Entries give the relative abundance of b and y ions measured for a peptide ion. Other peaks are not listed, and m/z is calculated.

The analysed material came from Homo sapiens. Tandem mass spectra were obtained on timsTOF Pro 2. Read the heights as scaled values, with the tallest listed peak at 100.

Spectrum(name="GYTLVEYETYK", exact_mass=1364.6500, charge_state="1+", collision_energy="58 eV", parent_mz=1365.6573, mz=[411.224,435.224,534.292,540.266,663.335,703.330,826.398,832.372,931.441,955.441,1056.488], intensity=[100.0,61.4,17.5,96.5,98.2,82.5,63.1,54.4,96.5,19.3,70.2], annotation=["y(3)","b(4)","b(5)","y(4)","b(6)","y(5)","b(7)","y(6)","y(7)","b(8)","b(9)"])

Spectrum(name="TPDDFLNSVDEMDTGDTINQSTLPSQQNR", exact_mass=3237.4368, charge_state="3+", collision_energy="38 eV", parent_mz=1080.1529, mz=[289.162,365.186,417.220,421.728,515.767,545.279,576.230,579.797,632.311,636.818,689.314,729.364,743.884,803.357,829.908,842.448,880.432,937.946,943.496,989.457,1003.466,1030.528,1104.484,1125.501,1158.586], intensity=[20.9,48.2,22.3,18.0,36.7,15.1,20.9,36.0,17.3,50.3,25.9,100.0,23.0,43.2,28.8,28.8,21.6,38.8,8.6,20.1,33.1,16.6,7.2,47.5,25.9], annotation=["y(2)","y(6)²⁺","y(3)","y(7)²⁺","y(9)²⁺","y(4)","b(5)","y(10)²⁺","y(5)","y(11)²⁺","b(6)","y(6)","y(13)²⁺","b(7)","y(15)²⁺","y(7)","y(16)²⁺","y(17)²⁺","y(8)","b(9)","y(18)²⁺","y(9)","b(10)","y(20)²⁺","y(10)"])

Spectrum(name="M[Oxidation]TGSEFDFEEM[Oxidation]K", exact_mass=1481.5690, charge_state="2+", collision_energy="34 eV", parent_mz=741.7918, mz=[249.090,294.148,306.112,393.144,423.191,522.186,552.233,669.255,699.302,814.329,931.350,961.397,1090.440,1177.472,1234.493], intensity=[55.1,87.0,53.6,59.4,78.3,60.9,49.3,73.9,89.8,100.0,14.5,53.6,15.9,17.4,33.3], annotation=["b(2)","y(2)","b(3)","b(4)","y(3)","b(5)","y(4)","b(6)","y(5)","y(6)","b(8)","y(7)","y(8)","y(9)","y(10)"])